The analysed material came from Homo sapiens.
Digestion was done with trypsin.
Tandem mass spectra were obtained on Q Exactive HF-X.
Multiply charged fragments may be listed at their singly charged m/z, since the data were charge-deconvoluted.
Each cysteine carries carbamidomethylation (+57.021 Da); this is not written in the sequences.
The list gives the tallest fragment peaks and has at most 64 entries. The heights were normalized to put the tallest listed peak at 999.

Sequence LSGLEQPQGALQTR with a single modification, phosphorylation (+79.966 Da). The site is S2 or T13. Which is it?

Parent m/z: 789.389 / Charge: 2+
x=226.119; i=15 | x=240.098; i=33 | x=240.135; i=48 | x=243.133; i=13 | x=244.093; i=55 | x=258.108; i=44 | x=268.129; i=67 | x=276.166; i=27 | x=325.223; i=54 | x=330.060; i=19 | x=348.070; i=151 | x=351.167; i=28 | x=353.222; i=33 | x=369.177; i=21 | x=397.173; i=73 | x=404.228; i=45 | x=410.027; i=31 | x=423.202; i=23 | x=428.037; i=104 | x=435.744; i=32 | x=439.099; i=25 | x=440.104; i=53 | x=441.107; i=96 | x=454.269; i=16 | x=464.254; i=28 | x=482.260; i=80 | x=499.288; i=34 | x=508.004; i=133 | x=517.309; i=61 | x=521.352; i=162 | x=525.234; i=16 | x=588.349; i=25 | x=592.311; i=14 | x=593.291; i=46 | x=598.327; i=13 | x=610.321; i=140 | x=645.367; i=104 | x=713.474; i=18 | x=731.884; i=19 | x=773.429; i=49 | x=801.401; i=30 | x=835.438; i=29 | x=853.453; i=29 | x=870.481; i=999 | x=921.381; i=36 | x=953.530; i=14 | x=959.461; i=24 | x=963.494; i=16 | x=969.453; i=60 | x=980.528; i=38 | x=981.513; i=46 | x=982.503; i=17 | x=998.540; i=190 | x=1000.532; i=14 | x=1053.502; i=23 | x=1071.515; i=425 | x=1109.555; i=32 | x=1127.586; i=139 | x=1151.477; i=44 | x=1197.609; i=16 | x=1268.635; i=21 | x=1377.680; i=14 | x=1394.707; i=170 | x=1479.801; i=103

y8 at 870.481, y9 at 998.540 and y10 at 1127.586: consistent with S2, not with T13. It sits on S2: LS(+79.97)GLEQPQGALQTR.

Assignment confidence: high
Assigned peaks: 226.119 is int QP; 240.098 is int EQ-H2O; 240.135 is b3-H3PO4; 243.133 is int LE; 258.108 is int EQ; 276.166 is y2; 353.222 is b4-H3PO4; 404.228 is y3; 435.744 is y8²⁺; 482.260 is b5-H3PO4; 517.309 is y4; 588.349 is y5; 610.321 is b6-H3PO4; 645.367 is y6; 773.429 is y7; 835.438 is b8-H3PO4; 853.453 is y8-NH3; 870.481 is y8; 963.494 is b10-H3PO4; 980.528 is y9-H2O; 981.513 is y9-NH3; 998.540 is y9; 1127.586 is y10